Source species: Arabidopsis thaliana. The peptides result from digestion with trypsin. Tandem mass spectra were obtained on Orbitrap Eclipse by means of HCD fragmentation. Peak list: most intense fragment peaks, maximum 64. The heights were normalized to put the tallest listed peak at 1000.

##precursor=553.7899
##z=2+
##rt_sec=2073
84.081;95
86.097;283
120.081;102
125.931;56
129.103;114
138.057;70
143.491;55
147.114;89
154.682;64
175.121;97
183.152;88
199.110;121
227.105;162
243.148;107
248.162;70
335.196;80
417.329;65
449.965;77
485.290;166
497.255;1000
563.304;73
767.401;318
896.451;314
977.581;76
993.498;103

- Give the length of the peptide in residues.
  It contains 10 residues.

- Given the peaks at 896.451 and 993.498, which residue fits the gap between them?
  A difference of 97.047 is observed; it matches proline (P), residue mass 97.053.

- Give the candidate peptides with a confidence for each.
  LPEGFVESTK - 99%

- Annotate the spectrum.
  - 147.114: y1 +K
- 248.162: y2 +T
- 335.196: y3 +S
- 563.304: y5 +VE
- 767.401: y7 +GF
- 896.451: y8 +E
- 993.498: y9 +P
- 497.255: y9^2+
- 129.103: y1-18
- 183.152: a2
- 199.110: internal PE-28
- 227.105: internal PE
- 84.081: imm(K-17)
- 86.097: imm(L/I)
- 120.081: imm(F)

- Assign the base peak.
  mz=497.255; ion=y9^2+; description=the last 9 residues (PEGFVESTK), charge 2+

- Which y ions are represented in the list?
  y1, y2, y3, y5, y7, y8 and y9.

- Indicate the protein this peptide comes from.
  UDP-glycosyltransferase 74B1 (UGT74B1, O48676), residues 319 to 328; it is shared, with other genes numbering 1.

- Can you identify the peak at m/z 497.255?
  Peak at m/z 497.255, assigned y9^2+: the last 9 residues (PEGFVESTK), charge 2+.